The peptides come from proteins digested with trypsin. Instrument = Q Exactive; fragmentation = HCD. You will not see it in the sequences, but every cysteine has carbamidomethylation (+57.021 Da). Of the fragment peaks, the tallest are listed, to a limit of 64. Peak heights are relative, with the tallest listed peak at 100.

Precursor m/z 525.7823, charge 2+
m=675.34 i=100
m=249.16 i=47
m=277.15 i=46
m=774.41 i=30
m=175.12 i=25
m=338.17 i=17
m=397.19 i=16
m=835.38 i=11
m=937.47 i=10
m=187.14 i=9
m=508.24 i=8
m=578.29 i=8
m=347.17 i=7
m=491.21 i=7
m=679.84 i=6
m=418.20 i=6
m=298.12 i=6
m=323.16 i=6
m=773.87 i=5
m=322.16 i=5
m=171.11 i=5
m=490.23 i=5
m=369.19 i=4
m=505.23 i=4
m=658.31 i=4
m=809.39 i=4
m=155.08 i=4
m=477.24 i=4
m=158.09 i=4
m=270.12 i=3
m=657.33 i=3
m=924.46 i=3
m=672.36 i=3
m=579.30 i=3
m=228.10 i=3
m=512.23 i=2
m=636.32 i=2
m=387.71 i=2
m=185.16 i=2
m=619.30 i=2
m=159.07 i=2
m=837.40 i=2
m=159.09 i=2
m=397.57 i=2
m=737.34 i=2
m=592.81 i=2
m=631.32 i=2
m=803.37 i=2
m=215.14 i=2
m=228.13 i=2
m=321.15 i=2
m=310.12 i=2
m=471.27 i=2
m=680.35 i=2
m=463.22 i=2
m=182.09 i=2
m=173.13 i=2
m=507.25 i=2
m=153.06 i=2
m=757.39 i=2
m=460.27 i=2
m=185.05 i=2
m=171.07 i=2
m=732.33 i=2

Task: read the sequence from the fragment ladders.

The 2+ precursor at m/z 525.7823 corresponds to a neutral mass of 1049.550 Da.

The y-ion series, read from the C-terminus, with a start of 19.018 (water plus a proton):
y1 175.12: +156.10 = R
y 477.24: +302.12 = an unassigned stretch
y 578.29: +101.05 = T
y 675.34: +97.05 = P
y 774.41: +99.07 = V
y 937.47: +163.06 = Y
The gap from the last y ion to the whole peptide (MH+) is 113.09, which corresponds to L/I

The steps fix LYVPT[gap 302.12]R, where a mass stands for residues that they leave open. L = Leu or Ile.

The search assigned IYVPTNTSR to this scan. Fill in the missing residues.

302.12 Da is NTS, whose residues add up to 302.123.
Whole peptide: calculated 1049.551 Da, measured 1049.550.

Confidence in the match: 99%
Annotation: y6 at 675.34, a2 at 249.16, b2 at 277.15, y7 at 774.41, y1 at 175.12, y6(2+) at 338.17, y8 at 937.47, y5 at 578.29, y6-17 at 658.31, y4 at 477.24, y1-17 at 158.09, y6-18 at 657.33, y7(2+) at 387.71, y7-17 at 757.39